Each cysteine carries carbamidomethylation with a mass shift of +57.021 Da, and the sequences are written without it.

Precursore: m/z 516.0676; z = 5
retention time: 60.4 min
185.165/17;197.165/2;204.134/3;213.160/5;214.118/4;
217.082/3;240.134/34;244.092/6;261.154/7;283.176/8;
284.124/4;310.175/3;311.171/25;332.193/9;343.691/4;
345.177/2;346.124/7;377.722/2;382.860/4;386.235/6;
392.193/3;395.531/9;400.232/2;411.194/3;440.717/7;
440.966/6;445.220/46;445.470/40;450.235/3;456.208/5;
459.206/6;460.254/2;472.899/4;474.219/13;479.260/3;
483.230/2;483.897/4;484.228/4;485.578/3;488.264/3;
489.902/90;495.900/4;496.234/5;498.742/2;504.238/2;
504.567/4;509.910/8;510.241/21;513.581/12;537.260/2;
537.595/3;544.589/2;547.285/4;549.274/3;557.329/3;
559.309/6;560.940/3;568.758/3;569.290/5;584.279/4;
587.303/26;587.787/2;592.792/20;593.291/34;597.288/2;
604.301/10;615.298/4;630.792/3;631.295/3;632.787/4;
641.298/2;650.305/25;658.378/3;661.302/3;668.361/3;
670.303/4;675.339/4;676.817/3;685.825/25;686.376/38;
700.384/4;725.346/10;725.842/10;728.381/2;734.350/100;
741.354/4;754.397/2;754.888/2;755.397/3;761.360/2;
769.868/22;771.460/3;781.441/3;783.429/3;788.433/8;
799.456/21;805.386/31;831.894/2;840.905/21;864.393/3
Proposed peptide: VIKTDELPAAAPADSAREHGSQAGGK (99%)
Mods: none
Theoretical neutral mass: 2575.2990 Da
Precursor mass error: +1.0 ppm
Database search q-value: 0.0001
Protein's organism: Mus musculus
Peak labels:
m/z 734.35: y15++
m/z 489.90: y15+++
m/z 686.38: b6
m/z 593.29: y19+++
m/z 240.13: int. PAA
m/z 805.39: y17++
m/z 311.17: int. PAAA
m/z 650.31: y13++
m/z 685.83: y14++
m/z 769.87: y16++
m/z 840.91: y18++
m/z 799.46: b7
m/z 592.79: y12++
m/z 185.17: a2
m/z 474.22: int. KTDE
m/z 513.58: y16+++
m/z 725.84: y15-NH3++
m/z 604.30: y7
m/z 725.35: y15-H2O++
m/z 332.19: y4
m/z 395.53: y12+++
m/z 346.12: int. TDE
m/z 261.15: y3
m/z 459.21: int. TDEL
m/z 213.16: b2
m/z 284.12: int. PAD
m/z 547.29: y6
m/z 214.12: int. AAA
m/z 343.69: b6++
m/z 584.28: y12-NH3++
m/z 557.33: b5
m/z 771.46: a7
m/z 668.36: b6-H2O
m/z 781.44: b7-H2O
m/z 204.13: y2
m/z 549.27: y11++
m/z 217.08: int. TD
m/z 537.60: y17+++ M+1
m/z 479.26: int. PAAAPA
m/z 560.94: y18+++
m/z 676.82: y14-H2O++
m/z 658.38: a6
m/z 400.23: b7++
m/z 831.89: y18-H2O++
m/z 537.26: y17+++
m/z 761.36: y16-NH3++
m/z 641.30: y13-H2O++
m/z 345.18: int. KTD
m/z 460.25: y5

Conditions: Species listed for the study: Homo sapiens and Mus musculus. Protein digestion was performed with trypsin. The measurements were made on Q Exactive.